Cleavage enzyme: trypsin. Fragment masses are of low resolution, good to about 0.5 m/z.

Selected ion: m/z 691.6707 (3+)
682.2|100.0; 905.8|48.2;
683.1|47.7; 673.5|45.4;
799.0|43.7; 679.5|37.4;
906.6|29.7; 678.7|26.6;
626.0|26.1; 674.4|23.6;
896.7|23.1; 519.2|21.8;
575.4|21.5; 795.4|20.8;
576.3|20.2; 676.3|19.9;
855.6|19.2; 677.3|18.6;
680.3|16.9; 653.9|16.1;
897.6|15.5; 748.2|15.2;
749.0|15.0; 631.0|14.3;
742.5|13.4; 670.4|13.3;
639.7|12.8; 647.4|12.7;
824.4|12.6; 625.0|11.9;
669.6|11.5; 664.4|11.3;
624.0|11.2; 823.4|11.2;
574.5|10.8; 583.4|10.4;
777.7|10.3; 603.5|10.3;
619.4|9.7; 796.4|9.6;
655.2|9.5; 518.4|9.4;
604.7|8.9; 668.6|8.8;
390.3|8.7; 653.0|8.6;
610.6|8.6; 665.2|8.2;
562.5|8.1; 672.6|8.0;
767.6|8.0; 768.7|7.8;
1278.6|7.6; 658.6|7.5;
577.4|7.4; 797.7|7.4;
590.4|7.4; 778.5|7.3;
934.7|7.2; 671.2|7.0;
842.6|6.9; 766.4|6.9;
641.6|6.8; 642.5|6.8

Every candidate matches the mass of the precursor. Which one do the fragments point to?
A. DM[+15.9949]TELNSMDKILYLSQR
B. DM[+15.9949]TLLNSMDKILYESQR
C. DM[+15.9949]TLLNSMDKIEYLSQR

Choose B, DM[+15.9949]TLLNSMDKILYESQR. For the b and y ions, the match counts are 6 for A, 17 for B and 14 for C.

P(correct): 0.99
Ions assigned: 390.3 [y3], 519.2 [y4 or b9 2+], 574.5 [b10-H2O 2+], 583.4 [b10 2+], 590.4 [b5], 631.0 [b11-H2O 2+], 639.7 [b11 2+], 664.4 [y5-H2O], 682.2 [y5], 683.1 [y5 13C], 742.5 [y12 2+], 777.7 [b13 2+], 795.4 [y6], 796.4 [y6 13C], 799.0 [y13 2+], 842.6 [b14 2+], 855.6 [y14 2+], 905.8 [y15 2+], 1278.6 [b11]